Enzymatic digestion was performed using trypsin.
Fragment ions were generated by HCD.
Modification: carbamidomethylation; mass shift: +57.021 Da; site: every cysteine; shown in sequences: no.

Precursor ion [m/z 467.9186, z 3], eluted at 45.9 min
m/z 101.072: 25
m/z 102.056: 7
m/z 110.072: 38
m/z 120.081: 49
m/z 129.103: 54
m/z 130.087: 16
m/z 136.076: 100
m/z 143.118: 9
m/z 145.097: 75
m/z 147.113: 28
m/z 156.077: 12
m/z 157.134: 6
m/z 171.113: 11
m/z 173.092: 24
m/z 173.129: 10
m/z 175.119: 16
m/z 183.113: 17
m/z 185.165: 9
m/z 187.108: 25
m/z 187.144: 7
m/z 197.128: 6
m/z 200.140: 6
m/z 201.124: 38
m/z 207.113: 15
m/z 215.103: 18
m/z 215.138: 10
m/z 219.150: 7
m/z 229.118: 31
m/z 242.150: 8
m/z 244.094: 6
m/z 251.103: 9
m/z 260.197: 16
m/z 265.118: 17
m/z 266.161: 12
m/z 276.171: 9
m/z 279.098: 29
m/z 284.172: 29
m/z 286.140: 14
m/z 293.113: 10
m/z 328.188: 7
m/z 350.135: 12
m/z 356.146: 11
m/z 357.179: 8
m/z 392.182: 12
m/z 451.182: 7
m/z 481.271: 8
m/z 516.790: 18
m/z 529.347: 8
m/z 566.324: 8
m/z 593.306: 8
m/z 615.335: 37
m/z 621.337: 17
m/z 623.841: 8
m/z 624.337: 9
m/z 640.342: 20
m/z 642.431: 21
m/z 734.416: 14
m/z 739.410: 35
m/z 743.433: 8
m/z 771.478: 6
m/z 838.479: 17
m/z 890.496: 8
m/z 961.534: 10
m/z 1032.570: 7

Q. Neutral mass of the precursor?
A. The neutral mass is 1400.734 Da, from (m/z − 1.00728) × 3.

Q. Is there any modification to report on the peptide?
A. Nope.

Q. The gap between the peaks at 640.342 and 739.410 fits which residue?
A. Difference 99.068, in line with valine (V) (residue mass 99.068).

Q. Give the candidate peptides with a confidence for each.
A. TAYDLVVDQIHK
Posterior probability: 99%
Also possible: none in contention

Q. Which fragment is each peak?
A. Q immonium at 101.072, H immonium at 110.072, y1-H2O at 129.103, y1-NH3 at 130.087, Y immonium at 136.076, a2 at 145.097, y1 at 147.113, b2 at 173.092, y2-H2O at 266.161, y2 at 284.172, DLV internal at 328.188, AYD internal at 350.135, DQI internal at 357.179, YDL internal at 392.182, b4 at 451.182, y10^2 at 615.335, y5 at 640.342, y6 at 739.410, y7 at 838.479

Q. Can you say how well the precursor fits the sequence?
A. Referenced to the computed m/z of 467.9173, the error is +2.8 ppm.

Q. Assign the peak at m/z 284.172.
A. You are looking at y2 at m/z 284.172, which corresponds to the last 2 residues (HK), charge 1+.

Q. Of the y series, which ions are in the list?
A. y1, y2, y5, y6, y7 and y10.

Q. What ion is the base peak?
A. What appears at m/z 136.076 is Y immonium, namely the immonium ion of tyrosine.